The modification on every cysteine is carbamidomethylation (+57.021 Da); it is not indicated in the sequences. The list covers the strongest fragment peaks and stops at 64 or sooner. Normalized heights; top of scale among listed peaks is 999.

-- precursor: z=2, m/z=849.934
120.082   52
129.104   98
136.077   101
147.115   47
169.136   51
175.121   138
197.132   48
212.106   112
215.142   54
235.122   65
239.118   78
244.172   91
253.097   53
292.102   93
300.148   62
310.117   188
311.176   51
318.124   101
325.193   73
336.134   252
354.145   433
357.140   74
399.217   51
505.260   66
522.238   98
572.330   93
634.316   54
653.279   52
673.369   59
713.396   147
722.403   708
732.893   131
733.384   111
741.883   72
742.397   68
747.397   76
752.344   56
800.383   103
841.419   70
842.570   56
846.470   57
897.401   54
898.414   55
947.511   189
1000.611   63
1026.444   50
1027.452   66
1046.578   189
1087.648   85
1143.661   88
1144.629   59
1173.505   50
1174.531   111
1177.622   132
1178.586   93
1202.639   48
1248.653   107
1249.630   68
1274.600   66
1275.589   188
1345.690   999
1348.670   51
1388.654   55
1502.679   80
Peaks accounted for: 175.121 y1; 336.134 b3-H2O; 354.145 b3; 505.260 y5; 522.238 b5; 634.316 y6; 653.279 b6; 673.369 y13++; 732.893 y14-H2O++; 733.384 y14-NH3++; 741.883 y14++; 747.397 y7; 752.344 b7; 841.419 p-NH3++; 846.470 y8; 947.511 y9; 1046.578 y10; 1177.622 y11; 1248.653 y12; 1345.690 y13
Best hit: DTHPAMVTVLEMGAAR
Est. probability: 99%
Molecular formula: C71H119N21O23S2
Calculated monoisotopic mass: 1697.8229 Da
Intensity explained: 45%
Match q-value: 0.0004
From protein: Heat shock protein 75 kDa, mitochondrial (TRAP1, Q12931)
Measured neutral mass: 1697.853 Da

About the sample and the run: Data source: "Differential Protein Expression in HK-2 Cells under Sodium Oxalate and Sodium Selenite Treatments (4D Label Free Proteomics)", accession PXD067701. This sample is of Homo sapiens origin. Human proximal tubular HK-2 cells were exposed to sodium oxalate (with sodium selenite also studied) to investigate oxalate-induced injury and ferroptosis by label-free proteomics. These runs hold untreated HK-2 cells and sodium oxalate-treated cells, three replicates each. Recorded for this sample: strain: HK-2; material: cells; treatment: sodium oxalate. enzyme=trypsin. Recorded with HCD fragmentation (instrument: Q Exactive).